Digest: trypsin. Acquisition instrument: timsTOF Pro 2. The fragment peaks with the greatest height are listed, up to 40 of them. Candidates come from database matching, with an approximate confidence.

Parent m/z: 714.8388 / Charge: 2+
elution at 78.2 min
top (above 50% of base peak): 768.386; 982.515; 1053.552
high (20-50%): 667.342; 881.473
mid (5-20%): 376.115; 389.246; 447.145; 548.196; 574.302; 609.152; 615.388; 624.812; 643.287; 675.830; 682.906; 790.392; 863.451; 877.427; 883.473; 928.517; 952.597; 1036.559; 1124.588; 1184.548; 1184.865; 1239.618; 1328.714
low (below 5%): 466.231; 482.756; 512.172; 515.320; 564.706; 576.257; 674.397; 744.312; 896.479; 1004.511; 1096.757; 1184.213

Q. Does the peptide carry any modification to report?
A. Yes. To report: acetylation on the N-terminus and oxidation on M1.

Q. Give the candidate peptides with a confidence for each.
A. (ac)-M(ox)DAATLTYDTLR - 99%

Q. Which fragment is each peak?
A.
389.246	y3
667.342	y5
768.386	y6
881.473	y7
982.515	y8
1053.552	y9
1124.588	y10
1239.618	y11
376.115	b3
447.145	b4
548.196	b5
863.451	y7-H2O
482.756	y8-H2O++
744.312	b7-H2O

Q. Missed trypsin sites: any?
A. Zero missed sites.